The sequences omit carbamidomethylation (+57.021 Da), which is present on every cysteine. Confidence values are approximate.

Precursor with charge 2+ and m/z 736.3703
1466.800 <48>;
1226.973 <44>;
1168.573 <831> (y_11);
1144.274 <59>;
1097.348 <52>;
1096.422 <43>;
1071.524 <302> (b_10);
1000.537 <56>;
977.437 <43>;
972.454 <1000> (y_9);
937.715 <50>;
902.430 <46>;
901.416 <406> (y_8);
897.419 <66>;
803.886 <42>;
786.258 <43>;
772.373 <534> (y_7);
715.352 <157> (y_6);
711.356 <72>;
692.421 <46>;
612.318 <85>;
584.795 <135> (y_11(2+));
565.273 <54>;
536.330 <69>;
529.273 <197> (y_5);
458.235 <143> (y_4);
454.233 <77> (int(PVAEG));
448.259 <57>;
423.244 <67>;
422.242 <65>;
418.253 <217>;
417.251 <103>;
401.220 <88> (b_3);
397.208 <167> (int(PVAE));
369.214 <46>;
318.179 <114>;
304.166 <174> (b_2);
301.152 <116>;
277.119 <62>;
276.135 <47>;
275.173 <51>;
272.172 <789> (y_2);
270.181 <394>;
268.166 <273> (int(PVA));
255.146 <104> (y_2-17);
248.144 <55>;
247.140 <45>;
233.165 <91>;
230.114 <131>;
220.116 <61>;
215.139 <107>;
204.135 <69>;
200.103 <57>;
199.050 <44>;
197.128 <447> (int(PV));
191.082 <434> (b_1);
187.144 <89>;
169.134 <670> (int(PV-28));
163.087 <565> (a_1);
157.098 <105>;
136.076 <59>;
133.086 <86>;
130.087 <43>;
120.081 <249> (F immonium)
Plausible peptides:
#1 (+43.01)-FLPVAEGWAGEPR [0.99]
Monoisotopic mass: 1470.7256 Da; Intensity explained: 70%; Protein: Unconventional myosin-XVIIIa (MYO18A, Q92614); Protein positions: 1047-1059

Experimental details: Organism of origin: Homo sapiens. The sample: clinical group: histologically normal; time: adult; material: monocytes; extract: basic reversed-phase peptide fractionation; method: basic reversed-phase fractionation, LTQ Orbitrap Elite; fraction: 20. Frag. method: HCD.